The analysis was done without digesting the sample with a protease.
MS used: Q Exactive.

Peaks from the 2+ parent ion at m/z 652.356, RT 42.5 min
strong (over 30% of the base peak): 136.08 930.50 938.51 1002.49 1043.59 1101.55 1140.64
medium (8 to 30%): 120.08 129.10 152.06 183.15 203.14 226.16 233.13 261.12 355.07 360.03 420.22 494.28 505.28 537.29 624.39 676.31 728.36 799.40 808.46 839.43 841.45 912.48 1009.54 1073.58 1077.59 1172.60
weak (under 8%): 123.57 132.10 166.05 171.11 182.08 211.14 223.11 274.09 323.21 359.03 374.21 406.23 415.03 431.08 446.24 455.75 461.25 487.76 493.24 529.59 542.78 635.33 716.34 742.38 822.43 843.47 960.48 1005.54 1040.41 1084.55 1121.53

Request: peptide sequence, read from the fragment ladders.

The 2+ precursor at m/z 652.356 corresponds to a neutral mass of 1302.697 Da.

y ladder, starting at 19.018 for water plus a proton, read from the C-terminus:
y1 132.10: +113.08 = L/I
y2 203.14: +71.04 = A
y(n) 843.47: +640.33 = an open gap
y(n) 930.50: +87.03 = S
y(n) 1043.59: +113.09 = L/I
y(n) 1140.64: +97.05 = P
MH+ exceeds the last y ion by 163.06, corresponding to Y

Series: b; read from: N-terminus; start: a proton (1.007):
b2 261.12: +260.11 = a gap that fits L/I + M(+15.99), or P + Y (order open)
b3 374.21: +113.09 = L/I
b4 461.25: +87.04 = S
b(n) 1002.49: +541.24 = an open gap
b(n) 1101.55: +99.06 = V
b(n) 1172.60: +71.05 = A
From the last b ion to the whole peptide (MH+, less water): 113.09 = L/I

Partial sequence: YPLS(541.24 Da)VAL. L is written for L/I.

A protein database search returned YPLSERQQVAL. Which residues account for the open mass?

Gap 541.24 -> ERQQ (541.261)
The whole peptide comes to 1302.693 Da, against 1302.697 measured.

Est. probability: 99%
Peak labels:
y1 132.10
imm. Y 136.08
internal VA 171.11
internal PL-CO 183.15
y2 203.14
internal PL 211.14
a2 233.13
b2 261.12
b3 374.21
b4 461.25
b8-NH3(2+) 493.24
b9-NH3(2+) 542.78
b6-H2O 728.36
y7 843.47
y8-H2O 912.48
y8 930.50
b8 1002.49
y9 1043.59
a9 1073.58
b9-NH3 1084.55
b9 1101.55
y10 1140.64
b10 1172.60